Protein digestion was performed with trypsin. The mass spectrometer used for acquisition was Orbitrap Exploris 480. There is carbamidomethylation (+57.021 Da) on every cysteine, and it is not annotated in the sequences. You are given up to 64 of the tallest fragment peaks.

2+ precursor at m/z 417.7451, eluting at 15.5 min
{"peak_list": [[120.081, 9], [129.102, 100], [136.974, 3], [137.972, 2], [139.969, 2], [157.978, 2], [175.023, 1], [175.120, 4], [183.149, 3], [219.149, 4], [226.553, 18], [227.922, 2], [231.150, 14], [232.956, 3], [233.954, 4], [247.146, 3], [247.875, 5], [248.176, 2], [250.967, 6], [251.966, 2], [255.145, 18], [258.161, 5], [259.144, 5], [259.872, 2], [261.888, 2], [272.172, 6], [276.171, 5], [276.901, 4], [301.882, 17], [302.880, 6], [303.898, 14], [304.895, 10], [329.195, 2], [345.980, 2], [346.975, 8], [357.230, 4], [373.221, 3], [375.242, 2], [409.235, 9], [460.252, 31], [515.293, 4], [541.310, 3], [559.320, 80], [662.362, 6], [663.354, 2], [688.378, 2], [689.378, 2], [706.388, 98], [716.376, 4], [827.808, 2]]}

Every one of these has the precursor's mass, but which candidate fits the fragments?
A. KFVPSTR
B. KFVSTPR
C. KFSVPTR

Candidate B. Count the b and y ions that match: 6 for A, 8 for B and 5 for C.

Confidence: near certain
Explained peaks:
175.120,y1
272.172,y2
373.221,y3
460.252,y4
559.320,y5
706.388,y6
276.171,b2
375.242,b3
255.145,y2-NH3
541.310,y5-H2O
688.378,y6-H2O
258.161,b2-H2O
259.144,b2-NH3
357.230,b3-H2O
248.176,a2
409.235,parent-NH3++
219.149,int. FV-CO
247.146,int. FV
120.081,imm. F